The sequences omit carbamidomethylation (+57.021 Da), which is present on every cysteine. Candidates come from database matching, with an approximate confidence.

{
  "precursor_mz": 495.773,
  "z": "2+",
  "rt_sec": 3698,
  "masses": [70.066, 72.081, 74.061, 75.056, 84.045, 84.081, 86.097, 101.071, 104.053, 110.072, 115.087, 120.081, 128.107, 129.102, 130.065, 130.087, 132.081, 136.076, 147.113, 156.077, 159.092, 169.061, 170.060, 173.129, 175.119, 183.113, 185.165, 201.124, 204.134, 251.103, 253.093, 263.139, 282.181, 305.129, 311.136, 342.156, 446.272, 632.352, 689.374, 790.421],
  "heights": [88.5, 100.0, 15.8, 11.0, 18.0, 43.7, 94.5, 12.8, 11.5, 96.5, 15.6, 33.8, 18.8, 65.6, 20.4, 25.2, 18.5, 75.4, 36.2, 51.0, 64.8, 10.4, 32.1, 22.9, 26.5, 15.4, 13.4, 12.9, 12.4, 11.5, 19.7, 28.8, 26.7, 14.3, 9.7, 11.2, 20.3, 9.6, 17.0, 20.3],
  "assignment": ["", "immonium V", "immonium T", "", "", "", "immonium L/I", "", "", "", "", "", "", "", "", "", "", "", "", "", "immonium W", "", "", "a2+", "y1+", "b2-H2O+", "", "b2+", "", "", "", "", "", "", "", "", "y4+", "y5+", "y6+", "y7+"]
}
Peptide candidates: {"VTTGWGLTR": "90%"}
Modifications: none; Calculated mass: 989.5294 Da; Explained intensity: 34%; Bonds covered: 5 of 8; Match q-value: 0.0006; Protein: Chymotrypsinogen A (P00766); Residues: 137-145; Species: Bos taurus; Precursor neutral mass: 989.531 Da; Residues whose order the peaks leave open: V1-T2, G6-T8

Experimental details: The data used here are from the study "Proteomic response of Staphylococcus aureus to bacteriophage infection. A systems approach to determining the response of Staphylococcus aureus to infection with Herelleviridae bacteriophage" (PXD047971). Origin (species): Staphylococcus aureus. The sample: strain: SA191REV (sequence type 239); material: cells; medium: LB. The peptides come from proteins digested with trypsin. For these measurements the instrument was Q Exactive HF.